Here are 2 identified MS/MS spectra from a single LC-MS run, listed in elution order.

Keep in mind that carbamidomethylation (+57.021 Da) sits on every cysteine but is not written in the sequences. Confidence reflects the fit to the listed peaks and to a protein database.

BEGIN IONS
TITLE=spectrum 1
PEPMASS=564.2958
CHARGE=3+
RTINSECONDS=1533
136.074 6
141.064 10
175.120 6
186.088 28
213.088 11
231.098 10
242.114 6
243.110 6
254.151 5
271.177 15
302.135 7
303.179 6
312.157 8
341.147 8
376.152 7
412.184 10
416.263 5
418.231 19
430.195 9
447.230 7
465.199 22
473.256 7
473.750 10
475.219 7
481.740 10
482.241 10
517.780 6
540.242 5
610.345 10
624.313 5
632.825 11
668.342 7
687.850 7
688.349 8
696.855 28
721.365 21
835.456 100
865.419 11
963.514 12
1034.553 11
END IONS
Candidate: GGALGATEAQPQGHLQR [secure]
PTMs: none | Molecular formula: C70H115N25O24 | Error: +6.4 ppm | Protein match: Class A basic helix-loop-helix protein 15 (BHLHA15, Q7RTS1)
Ion assignments: y1 175.120 | b3 186.088 | int. TE-H2O 213.088 | int. TE 231.098 | int. ATE 302.135 | y2 303.179 | y3 416.263 | y7 2+ 418.231 | int. TEAQ 430.195 | y8-NH3 2+ 473.750 | y9 2+ 517.780 | y5 610.345 | y11-NH3 2+ 624.313 | y11 2+ 632.825 | y12 2+ 668.342 | y13-H2O 2+ 687.850 | y13-H2O 2+ isotope 688.349 | y13 2+ 696.855 | y7 835.456 | y8 963.514 | y9 1034.553

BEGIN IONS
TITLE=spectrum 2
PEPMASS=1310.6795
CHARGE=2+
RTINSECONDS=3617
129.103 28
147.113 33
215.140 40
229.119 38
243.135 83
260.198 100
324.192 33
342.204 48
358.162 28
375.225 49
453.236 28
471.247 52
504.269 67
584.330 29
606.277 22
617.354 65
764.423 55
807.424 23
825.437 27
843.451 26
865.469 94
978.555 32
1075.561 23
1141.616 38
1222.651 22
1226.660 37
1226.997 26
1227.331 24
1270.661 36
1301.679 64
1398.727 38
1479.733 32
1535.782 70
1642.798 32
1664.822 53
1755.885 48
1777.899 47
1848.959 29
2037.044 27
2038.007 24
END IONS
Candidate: ELVELSTALEHQEYITFLEDLK [secure]
PTMs: none | Molecular formula: C119H186N26O40 | Error: +4.8 ppm | Protein match: Complement component 1 Q subcomponent-binding protein, mitochondrial (C1QBP, Q07021)
Ion assignments: y1-H2O 129.103 | y1 147.113 | a2 215.140 | int. VE 229.119 | b2 243.135 | y2 260.198 | b3-H2O 324.192 | b3 342.204 | int. LED 358.162 | y3 375.225 | b4-H2O 453.236 | b4 471.247 | y4 504.269 | b5 584.330 | y5 617.354 | y6 764.423 | b8-H2O 825.437 | b8 843.451 | y7 865.469 | y8 978.555 | y18 2+ 1075.561 | y9 1141.616 | y10 1270.661 | p-H2O 2+ 1301.679 | y11 1398.727 | b13 1479.733 | y12 1535.782 | b14 1642.798 | y13 1664.822 | b15 1755.885 | y14 1777.899 | y15 1848.959

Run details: The sample is from Homo sapiens. Acquired with HCD fragmentation.